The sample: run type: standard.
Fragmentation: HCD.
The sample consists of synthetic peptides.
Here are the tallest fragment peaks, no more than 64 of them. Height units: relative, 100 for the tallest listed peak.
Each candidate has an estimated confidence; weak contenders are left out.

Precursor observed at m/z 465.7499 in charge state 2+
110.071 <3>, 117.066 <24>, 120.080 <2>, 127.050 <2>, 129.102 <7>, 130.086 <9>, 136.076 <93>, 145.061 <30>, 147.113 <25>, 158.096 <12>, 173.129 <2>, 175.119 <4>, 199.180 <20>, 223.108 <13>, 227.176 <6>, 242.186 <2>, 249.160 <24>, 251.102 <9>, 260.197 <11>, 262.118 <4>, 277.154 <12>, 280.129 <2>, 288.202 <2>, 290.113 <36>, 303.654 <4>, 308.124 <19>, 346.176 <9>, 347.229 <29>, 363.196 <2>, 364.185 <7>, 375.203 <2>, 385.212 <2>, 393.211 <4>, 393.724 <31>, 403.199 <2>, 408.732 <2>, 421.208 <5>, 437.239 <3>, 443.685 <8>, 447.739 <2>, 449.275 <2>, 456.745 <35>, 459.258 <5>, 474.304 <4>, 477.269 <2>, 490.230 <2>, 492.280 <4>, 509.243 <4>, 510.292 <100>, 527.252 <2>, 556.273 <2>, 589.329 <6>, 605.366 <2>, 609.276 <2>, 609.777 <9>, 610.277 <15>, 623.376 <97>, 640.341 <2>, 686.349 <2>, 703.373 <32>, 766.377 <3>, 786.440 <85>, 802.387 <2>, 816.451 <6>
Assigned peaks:
  147.113 y1 +K
  260.197 y2 +L
  347.229 y3 +S
  510.292 y4 +Y
  623.376 y5 +L
  786.440 y6 +Y
  393.724 y6^2
  437.239 y7^2 +S
  145.061 b2 +GS
  308.124 b3 +Y
  421.208 b4 +L
  129.102 y1-H2O
  130.086 y1-NH3
  242.186 y2-H2O
  492.280 y4-H2O
  605.366 y5-H2O
  385.212 y6-NH3^2
  127.050 b2-H2O
  290.113 b3-H2O
  403.199 b4-H2O
  766.377 b7-H2O
  117.066 a2
  280.129 a3
  393.211 a4
  456.745 precursor-H2O^2
  223.108 int. SY-CO
  249.160 int. YL-CO
  251.102 int. SY
  277.154 int. YL
  346.176 int. SYL-H2O
  364.185 int. SYL
  477.269 int. LYSL
  527.252 int. SYLY
  136.076 imm. Y
Interpretation: GSYLYSLK
Estimated confidence: 0.99
Chemical formula: C44H67N9O13
Calculated monoisotopic mass: 929.4858 Da
Error: -0.6 ppm
Residues whose order the peaks leave open: none